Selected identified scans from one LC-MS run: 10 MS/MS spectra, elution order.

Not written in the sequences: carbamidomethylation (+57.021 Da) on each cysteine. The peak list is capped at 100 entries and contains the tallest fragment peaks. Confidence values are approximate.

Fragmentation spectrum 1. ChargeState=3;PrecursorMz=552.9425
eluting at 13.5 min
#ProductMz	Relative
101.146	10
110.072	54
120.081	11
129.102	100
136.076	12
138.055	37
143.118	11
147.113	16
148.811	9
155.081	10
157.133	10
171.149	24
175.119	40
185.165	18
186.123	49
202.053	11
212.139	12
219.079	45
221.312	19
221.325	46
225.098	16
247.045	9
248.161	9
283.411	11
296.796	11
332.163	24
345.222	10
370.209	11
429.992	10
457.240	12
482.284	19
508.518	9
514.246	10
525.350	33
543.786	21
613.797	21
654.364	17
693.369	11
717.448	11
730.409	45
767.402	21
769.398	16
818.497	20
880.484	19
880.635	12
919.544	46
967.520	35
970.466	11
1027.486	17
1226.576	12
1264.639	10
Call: AM[Oxidation]LVAGAGSNDTAHAVR
Confidence in the match: very strong
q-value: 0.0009
Order not shown by the fragments: A1-M2, A5-A7, S9-N10, T12-A13, A15-V16
Peaks accounted for:
Imm-H 110.07
b2-CH4SO+ 155.08
y1+ 175.12
b2+ 219.08
b3+ 332.16
y3+ 345.22
y4+ 482.28
y10++ 514.25
y13++ 613.80
y6+ 654.36
y7+ 769.40
y9+ 970.47
y10+ 1027.49
y13+ 1226.58

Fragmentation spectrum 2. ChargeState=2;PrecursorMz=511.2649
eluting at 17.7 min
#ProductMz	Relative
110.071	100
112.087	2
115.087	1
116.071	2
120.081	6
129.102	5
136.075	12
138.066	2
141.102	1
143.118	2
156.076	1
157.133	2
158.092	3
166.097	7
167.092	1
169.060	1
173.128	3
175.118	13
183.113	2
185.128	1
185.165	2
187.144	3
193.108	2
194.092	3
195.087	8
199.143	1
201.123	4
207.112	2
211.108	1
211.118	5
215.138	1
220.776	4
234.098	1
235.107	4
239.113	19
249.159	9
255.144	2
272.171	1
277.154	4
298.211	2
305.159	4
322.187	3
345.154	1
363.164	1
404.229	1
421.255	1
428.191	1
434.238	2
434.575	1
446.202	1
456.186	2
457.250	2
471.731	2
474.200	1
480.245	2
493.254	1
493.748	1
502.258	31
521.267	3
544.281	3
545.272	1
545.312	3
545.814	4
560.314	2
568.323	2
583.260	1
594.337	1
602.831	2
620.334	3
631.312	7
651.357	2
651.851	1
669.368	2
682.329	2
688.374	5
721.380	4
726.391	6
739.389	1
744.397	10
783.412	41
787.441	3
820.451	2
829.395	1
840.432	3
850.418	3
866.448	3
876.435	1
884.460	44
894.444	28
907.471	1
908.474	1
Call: HTGGTFVFR
Confidence in the match: very strong
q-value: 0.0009
Order not shown by the fragments: none
Peaks accounted for:
Imm-H 110.07
Imm-R-NH3 112.09
Imm-F 120.08
y1-NH3+ 158.09
y1+ 175.12
a2+ 211.12
b2+ 239.11
y2-NH3+ 305.16
y2+ 322.19
internal GGTF 363.16
y3-NH3+ 404.23
y3+ 421.26
prec-H2O++ 502.26
y4+ 568.32
b6-H2O+ 583.26
y5-H2O+ 651.36
y5+ 669.37
b7-H2O+ 682.33
y6+ 726.39
y7+ 783.41
b8-H2O+ 829.40
y8-H2O+ 866.45
y8+ 884.46

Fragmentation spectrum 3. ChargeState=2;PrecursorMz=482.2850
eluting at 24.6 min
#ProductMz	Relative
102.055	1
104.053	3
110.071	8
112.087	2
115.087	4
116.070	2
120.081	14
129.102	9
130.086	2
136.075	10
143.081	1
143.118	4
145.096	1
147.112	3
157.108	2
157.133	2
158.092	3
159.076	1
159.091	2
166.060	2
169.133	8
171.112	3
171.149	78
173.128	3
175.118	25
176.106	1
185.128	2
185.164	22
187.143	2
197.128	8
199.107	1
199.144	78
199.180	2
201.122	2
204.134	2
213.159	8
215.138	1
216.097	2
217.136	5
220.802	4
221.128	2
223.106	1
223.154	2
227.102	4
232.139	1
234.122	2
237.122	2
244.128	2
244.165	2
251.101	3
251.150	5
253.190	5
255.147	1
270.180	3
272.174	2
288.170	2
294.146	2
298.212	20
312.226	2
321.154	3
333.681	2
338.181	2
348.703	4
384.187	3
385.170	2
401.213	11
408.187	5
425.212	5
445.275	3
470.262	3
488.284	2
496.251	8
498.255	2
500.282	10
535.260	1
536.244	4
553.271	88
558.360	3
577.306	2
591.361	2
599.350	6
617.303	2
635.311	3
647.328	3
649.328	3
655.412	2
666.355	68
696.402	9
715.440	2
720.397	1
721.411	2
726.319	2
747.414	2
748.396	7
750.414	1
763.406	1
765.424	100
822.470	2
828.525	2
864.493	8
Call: VVVLGASYR
Confidence in the match: very strong
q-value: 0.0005
Order not shown by the fragments: none
Peaks accounted for:
Imm-R-NH3 112.09
Imm-Y 136.08
internal LG-CO 143.12
y1-H2O+ 157.11
y1-NH3+ 158.09
internal AS 159.08
internal LG 171.11
a2+ 171.15
y1+ 175.12
internal VL-CO 185.16
b2+ 199.14
internal VL 213.16
internal GAS 216.10
internal SY-CO 223.11
internal SY 251.10
internal VLG 270.18
b3+ 298.21
internal VVL 312.23
y2-NH3+ 321.15
y6++ 333.68
y2+ 338.18
y3-NH3+ 408.19
y3+ 425.21
y4+ 496.25
y5-H2O+ 535.26
y5-NH3+ 536.24
y5+ 553.27
y6-NH3+ 649.33
y6+ 666.36
y7-H2O+ 747.41
y7-NH3+ 748.40
y7+ 765.42
y8+ 864.49

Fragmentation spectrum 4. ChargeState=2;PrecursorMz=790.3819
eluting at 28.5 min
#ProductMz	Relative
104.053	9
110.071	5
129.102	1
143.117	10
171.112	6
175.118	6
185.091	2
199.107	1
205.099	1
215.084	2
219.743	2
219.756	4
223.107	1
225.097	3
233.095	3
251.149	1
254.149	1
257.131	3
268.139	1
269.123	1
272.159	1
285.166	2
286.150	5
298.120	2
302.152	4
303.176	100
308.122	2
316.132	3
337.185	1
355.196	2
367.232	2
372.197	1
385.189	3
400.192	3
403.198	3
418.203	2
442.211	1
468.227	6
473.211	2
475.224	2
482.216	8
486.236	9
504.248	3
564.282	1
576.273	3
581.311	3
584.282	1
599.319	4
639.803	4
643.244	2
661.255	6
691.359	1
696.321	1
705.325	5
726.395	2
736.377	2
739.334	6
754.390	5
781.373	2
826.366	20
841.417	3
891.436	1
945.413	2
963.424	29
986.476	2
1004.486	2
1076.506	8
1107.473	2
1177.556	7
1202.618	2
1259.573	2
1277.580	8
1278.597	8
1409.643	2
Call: GIMTTIHSYTGDQR
Confidence in the match: very strong
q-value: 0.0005
Order not shown by the fragments: G1-I2
Peaks accounted for:
Imm-M 104.05
Imm-H 110.07
a2+ 143.12
b2+ 171.11
y1+ 175.12
internal MT-CO 205.10
internal MT-H2O 215.08
internal HS 225.10
internal MT 233.10
internal IH 251.15
y2-H2O+ 285.17
y2-NH3+ 286.15
b3+ 302.15
y2+ 303.18
b4-H2O+ 385.19
y3-H2O+ 400.19
b4+ 403.20
y3+ 418.20
y8-H2O++ 473.21
y4+ 475.22
y8++ 482.22
b5-H2O+ 486.24
b5+ 504.25
y5+ 576.27
b6-H2O+ 599.32
y11++ 639.80
y12-H2O++ 696.32
y12++ 705.33
a7+ 726.40
b7-H2O+ 736.38
y6+ 739.33
b7+ 754.39
prec-H2O++ 781.37
y7+ 826.37
b8+ 841.42
y8-H2O+ 945.41
y8+ 963.42
b9-H2O+ 986.48
b9+ 1004.49
y9+ 1076.51
y10+ 1177.56
b12-H2O+ 1259.57
b12+ 1277.58
y11+ 1278.60
y12+ 1409.64

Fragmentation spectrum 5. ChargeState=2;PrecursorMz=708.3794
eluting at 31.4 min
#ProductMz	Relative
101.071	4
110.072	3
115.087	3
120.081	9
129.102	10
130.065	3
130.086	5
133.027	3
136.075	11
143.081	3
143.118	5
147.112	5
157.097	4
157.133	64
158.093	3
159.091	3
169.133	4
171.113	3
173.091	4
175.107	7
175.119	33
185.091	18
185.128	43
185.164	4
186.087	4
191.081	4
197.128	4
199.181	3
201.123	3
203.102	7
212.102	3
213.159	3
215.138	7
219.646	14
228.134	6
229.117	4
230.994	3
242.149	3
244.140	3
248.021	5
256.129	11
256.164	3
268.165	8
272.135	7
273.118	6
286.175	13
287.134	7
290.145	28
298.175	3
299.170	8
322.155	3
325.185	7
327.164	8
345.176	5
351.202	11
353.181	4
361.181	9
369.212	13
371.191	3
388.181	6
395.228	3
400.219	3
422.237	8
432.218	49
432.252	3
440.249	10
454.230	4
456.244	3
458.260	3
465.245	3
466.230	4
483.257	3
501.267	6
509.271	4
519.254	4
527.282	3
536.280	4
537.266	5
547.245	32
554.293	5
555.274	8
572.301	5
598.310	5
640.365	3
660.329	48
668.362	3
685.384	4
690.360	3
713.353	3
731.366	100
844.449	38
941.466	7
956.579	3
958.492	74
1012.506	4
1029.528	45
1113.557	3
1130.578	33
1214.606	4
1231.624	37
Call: AITTANLALDAADR
Confidence in the match: very strong
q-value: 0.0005
Order not shown by the fragments: A1-I2
Peaks accounted for:
internal AA-CO 115.09
internal AA 143.08
a2+ 157.13
y1-NH3+ 158.09
internal TA 173.09
internal TT-CO 175.11
y1+ 175.12
internal TT-H2O 185.09
b2+ 185.13
internal AN 186.09
internal IT-H2O 197.13
internal LD-CO 201.12
internal TT 203.10
internal IT 215.14
internal NL 228.13
internal LD 229.12
b3-H2O+ 268.17
y2-H2O+ 272.14
y2-NH3+ 273.12
b3+ 286.18
internal TAN 287.13
y2+ 290.15
internal ANL 299.17
y3+ 361.18
b4-H2O+ 369.21
internal ALDA 371.19
internal TTAN 388.18
internal TANL 400.22
y4+ 432.22
b5-H2O+ 440.25
b5+ 458.26
y5+ 547.25
b6-H2O+ 554.29
b6-NH3+ 555.27
b6+ 572.30
y6+ 660.33
b7-NH3+ 668.36
b7+ 685.38
y7-H2O+ 713.35
y7+ 731.37
y8+ 844.45
y9-NH3+ 941.47
y9+ 958.49
y10-NH3+ 1012.51
y10+ 1029.53
y11-NH3+ 1113.56
y11+ 1130.58
y12-NH3+ 1214.61
y12+ 1231.62

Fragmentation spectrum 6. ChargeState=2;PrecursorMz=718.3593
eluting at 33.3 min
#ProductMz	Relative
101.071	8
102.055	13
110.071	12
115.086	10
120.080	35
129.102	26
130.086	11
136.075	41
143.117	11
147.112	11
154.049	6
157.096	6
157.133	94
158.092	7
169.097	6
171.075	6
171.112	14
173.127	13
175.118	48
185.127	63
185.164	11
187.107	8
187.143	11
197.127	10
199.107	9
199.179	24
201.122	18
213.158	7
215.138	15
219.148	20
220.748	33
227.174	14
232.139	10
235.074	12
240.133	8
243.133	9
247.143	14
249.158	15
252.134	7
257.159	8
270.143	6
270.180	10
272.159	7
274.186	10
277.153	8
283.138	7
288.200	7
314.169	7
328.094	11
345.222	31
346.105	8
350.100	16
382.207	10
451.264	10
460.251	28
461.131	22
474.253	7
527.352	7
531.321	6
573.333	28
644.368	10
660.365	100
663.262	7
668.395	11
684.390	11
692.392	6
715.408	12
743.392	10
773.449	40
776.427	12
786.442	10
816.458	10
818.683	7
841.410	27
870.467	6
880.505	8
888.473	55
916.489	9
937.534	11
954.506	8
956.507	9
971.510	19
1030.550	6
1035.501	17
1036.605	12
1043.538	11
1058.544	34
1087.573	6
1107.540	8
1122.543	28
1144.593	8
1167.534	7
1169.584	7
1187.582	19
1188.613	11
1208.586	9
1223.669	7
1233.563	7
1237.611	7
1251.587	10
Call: ALESM[Oxidation]DISLDAVR
Confidence in the match: very strong
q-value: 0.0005
Order not shown by the fragments: A1-L2
Peaks accounted for:
Imm-E 102.06
a2+ 157.13
y1-NH3+ 158.09
y1+ 175.12
b2+ 185.13
y2-NH3+ 257.16
y2+ 274.19
b3+ 314.17
y3+ 345.22
internal SM[Oxidation]D 350.10
y4+ 460.25
y5+ 573.33
y6+ 660.37
b6+ 663.26
y7+ 773.45
y8-H2O+ 870.47
y8+ 888.47
y9-CH4SO+ 971.51
y9+ 1035.50
y10-CH4SO+ 1058.54
y10+ 1122.54
y11-CH4SO+ 1187.58
y11-H2O+ 1233.56
y11+ 1251.59

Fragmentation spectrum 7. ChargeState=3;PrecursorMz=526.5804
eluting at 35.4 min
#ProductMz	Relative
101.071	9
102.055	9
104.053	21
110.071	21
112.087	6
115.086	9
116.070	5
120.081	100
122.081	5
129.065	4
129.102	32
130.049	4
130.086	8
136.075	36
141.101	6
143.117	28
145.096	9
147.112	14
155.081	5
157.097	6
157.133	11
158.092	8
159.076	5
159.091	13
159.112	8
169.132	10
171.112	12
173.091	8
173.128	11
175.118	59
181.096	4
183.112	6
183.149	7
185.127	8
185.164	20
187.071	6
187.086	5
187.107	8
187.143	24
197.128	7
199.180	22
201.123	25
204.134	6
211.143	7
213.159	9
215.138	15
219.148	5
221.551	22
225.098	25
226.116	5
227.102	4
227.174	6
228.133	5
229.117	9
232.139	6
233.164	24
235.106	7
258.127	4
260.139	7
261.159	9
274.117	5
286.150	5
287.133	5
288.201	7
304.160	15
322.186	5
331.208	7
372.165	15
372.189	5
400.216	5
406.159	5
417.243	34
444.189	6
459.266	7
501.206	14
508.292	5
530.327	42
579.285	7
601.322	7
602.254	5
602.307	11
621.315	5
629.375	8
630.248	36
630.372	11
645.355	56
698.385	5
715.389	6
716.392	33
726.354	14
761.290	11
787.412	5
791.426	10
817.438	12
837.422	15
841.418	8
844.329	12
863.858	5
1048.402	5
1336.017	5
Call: SHFEEMTADLLER
Confidence in the match: very strong
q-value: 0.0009
Order not shown by the fragments: S1-H2
Peaks accounted for:
Imm-E 102.06
Imm-M 104.05
Imm-H 110.07
Imm-R-NH3 112.09
Imm-F 120.08
internal TA-CO 145.10
internal TA-H2O 155.08
y1-NH3+ 158.09
internal AD-CO 159.08
internal TA 173.09
y1+ 175.12
internal AD 187.07
internal LL-CO 199.18
internal DL-CO 201.12
b2+ 225.10
internal LL 227.17
internal DL 229.12
y2-H2O+ 286.15
y2-NH3+ 287.13
y2+ 304.16
b3+ 372.17
y3-NH3+ 400.22
internal FEE 406.16
y3+ 417.24
b4+ 501.21
y4+ 530.33
a5+ 602.25
b5+ 630.25
y5+ 645.36
y6-H2O+ 698.39
y6+ 716.39
b6+ 761.29
y7+ 817.44
b7-H2O+ 844.33
b9+ 1048.40

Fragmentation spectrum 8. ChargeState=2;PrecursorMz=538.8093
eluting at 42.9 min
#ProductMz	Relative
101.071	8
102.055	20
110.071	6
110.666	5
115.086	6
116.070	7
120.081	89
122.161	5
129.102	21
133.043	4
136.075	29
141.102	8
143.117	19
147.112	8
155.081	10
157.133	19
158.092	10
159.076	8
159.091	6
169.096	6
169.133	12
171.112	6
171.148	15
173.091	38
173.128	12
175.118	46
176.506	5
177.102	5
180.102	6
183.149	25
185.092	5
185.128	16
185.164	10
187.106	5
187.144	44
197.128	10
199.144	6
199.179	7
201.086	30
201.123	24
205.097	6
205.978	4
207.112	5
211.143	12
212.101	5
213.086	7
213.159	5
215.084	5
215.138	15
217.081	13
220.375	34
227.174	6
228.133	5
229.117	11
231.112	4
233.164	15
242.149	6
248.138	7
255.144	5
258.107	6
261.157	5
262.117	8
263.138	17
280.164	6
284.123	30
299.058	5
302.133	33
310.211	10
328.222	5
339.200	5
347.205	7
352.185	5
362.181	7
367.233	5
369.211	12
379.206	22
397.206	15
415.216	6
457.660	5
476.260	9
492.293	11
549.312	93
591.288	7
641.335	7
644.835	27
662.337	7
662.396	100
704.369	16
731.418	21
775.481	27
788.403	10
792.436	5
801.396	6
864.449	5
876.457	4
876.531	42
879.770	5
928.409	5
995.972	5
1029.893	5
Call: AETILGIGFR
Confidence in the match: very strong
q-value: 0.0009
Order not shown by the fragments: A1-E2, G8-F9
Peaks accounted for:
Imm-E 102.06
Imm-F 120.08
internal LG-CO 143.12
y1-NH3+ 158.09
internal LG 171.11
a2+ 173.09
y1+ 175.12
internal GF-CO 177.10
internal TI-CO 187.14
internal TI-H2O 197.13
internal IL-CO 199.18
b2+ 201.09
internal GF 205.10
internal TI 215.14
internal IL 227.17
internal GIG 228.13
b3-H2O+ 284.12
b3+ 302.13
internal TIL-H2O 310.21
internal TIL 328.22
y3-NH3+ 362.18
y3+ 379.21
b4-H2O+ 397.21
b4+ 415.22
y4+ 492.29
y5+ 549.31
y6+ 662.40
y7+ 775.48
y8+ 876.53

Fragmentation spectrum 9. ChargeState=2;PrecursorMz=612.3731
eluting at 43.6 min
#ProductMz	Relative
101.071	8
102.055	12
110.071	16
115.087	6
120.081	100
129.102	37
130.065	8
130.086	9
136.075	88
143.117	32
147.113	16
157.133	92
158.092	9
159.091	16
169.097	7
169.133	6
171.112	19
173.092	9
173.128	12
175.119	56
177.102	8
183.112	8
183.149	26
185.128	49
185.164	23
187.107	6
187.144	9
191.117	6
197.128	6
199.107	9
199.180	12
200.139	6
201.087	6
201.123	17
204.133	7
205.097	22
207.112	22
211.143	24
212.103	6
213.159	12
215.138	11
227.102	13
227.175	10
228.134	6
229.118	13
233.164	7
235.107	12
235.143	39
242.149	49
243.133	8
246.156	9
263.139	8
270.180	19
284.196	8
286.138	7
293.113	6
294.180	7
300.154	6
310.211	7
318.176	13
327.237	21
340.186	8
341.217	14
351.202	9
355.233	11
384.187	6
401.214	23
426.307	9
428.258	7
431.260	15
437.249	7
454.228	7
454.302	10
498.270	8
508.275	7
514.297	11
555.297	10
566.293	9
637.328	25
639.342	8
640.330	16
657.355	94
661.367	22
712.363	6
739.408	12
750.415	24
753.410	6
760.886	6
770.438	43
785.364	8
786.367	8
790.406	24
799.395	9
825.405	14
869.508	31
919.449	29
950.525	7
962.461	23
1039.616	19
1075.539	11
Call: AIGLVLPELNGK
Confidence in the match: very strong
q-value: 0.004
Order not shown by the fragments: A1-I2, P7-E8
Peaks accounted for:
Imm-E 102.06
y1-H2O+ 129.10
y1-NH3+ 130.09
y1+ 147.11
a2+ 157.13
b2+ 185.13
y2-NH3+ 187.11
y2+ 204.13
b3+ 242.15
internal GLV 270.18
internal IGL 284.20
internal VLP 310.21
y3+ 318.18
a4+ 327.24
internal LPE 340.19
b4+ 355.23
a5+ 426.31
y4+ 431.26
internal PELN 454.23
b5+ 454.30
y6-H2O+ 639.34
y6-NH3+ 640.33
y6+ 657.36
y7-NH3+ 753.41
y7+ 770.44
y8+ 869.51
y10+ 1039.62

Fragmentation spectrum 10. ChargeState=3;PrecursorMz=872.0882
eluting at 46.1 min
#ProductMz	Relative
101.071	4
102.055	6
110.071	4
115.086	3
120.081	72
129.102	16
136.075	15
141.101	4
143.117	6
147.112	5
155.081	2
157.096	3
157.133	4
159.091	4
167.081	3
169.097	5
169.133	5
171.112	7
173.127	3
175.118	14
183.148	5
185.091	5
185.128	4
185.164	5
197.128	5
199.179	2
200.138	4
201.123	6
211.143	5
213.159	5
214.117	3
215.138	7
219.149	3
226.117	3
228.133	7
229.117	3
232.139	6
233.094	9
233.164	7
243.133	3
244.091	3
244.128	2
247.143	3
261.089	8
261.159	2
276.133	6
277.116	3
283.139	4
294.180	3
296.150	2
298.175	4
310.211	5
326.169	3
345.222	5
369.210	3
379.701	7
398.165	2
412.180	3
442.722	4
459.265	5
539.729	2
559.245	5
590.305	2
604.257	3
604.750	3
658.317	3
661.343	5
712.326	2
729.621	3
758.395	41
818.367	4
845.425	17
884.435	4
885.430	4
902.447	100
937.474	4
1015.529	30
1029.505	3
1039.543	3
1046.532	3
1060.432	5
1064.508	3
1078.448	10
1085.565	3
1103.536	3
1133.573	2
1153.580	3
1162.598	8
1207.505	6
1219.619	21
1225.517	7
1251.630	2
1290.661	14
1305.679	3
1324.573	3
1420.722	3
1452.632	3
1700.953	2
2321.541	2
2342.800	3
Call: EMYDKPANEFVAGFIGSPAMNLGR
Confidence in the match: very strong
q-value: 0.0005
Order not shown by the fragments: E1-M2, Y3-E9
Peaks accounted for:
a1+ 102.06
Imm-F 120.08
Imm-Y 136.08
internal PA-CO 141.10
internal VA-CO 143.12
internal SP-CO 157.10
internal SP-H2O 167.08
internal PA 169.10
internal VA 171.11
y1+ 175.12
internal SP 185.09
internal NL-CO 200.14
internal FV-CO 219.15
internal NL 228.13
y2+ 232.14
a2+ 233.09
internal FI-CO 233.16
internal NE 244.09
internal DK 244.13
internal FV 247.14
b2+ 261.09
internal FI 261.16
internal AGF 276.13
internal EF 277.12
internal PAN 283.14
y3+ 345.22
y7++ 379.70
internal PANE 412.18
y9-H2O++ 442.72
y4+ 459.27
b9++ 539.73
internal PANEF 559.25
y5+ 590.31
b10-H2O++ 604.26
b10-NH3++ 604.75
internal PANEFV 658.32
y6+ 661.34
y7+ 758.40
y8+ 845.43
y9-H2O+ 884.44
y9-H2O+ 13C 885.43
y9+ 902.45
y10+ 1015.53
b9-H2O+ 1060.43
b9+ 1078.45
y11+ 1162.60
b10-H2O+ 1207.51
y12+ 1219.62
b10+ 1225.52
y13+ 1290.66
b11+ 1324.57
b13+ 1452.63

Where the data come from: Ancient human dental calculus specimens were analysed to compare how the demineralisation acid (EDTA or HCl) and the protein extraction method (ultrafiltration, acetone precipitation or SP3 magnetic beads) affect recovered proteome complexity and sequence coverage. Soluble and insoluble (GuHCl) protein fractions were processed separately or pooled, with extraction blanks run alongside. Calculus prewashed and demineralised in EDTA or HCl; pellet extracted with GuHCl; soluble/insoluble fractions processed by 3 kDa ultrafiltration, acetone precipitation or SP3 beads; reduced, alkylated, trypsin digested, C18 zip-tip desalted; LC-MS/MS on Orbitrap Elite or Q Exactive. The sample: organism: Homo sapiens; material: ancient dental calculus; protein fraction: insoluble (GuHCl). The digestion used trypsin.